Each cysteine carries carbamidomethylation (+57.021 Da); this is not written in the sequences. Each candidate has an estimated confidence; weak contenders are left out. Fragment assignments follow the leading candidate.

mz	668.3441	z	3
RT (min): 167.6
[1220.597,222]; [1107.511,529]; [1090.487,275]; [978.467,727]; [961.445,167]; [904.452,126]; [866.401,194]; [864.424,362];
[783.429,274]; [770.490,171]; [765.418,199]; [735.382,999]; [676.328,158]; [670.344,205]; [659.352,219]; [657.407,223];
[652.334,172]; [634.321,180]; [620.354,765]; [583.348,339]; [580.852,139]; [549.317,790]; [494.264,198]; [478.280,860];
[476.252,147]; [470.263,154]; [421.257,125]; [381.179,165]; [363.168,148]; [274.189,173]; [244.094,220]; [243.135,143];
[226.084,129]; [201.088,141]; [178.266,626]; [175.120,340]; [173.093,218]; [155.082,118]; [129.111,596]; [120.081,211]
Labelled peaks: 175.120 = y1; 274.189 = y2; 421.257 = y3; 478.280 = y4; 549.317 = y5; 620.354 = y6; 735.382 = y7; 864.424 = y8; 978.467 = y9; 1107.511 = y10; 1220.597 = y11; 201.088 = b2; 670.344 = b7; 783.429 = b8; 961.445 = y9-NH3; 1090.487 = y10-NH3; 381.179 = b4-H2O; 494.264 = b5-H2O; 652.334 = b7-H2O; 765.418 = b8-H2O; 173.093 = a2; 226.084 = internal-EN-H2O; 243.135 = internal-LE; 244.094 = internal-EN; 470.263 = internal-LLEN; 583.348 = internal-PTLSAL; 120.081 = imm. F
ID: EAPTLSALLENEDAAGFVR
Confidence in the match: 0.99
Molecular formula: C87H139N23O31
Theoretical neutral mass: 2002.0007 Da
Precursor error: +4.9 ppm
Bond coverage: 13 of 18
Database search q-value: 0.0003
Organism: Rhizobium etli
Neutral mass: 2002.010 Da

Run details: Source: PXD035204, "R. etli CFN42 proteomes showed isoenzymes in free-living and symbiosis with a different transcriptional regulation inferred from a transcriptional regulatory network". The sample originates from Rhizobium etli CFN 42. Conditions of this sample: strain: CFN42; material: bacteroids from root nodules; setting: symbiosis with Phaseolus vulgaris; time: 18 days post-inoculation. Protease: trypsin. The fragmentation method was HCD, and the measurements were made on LTQ.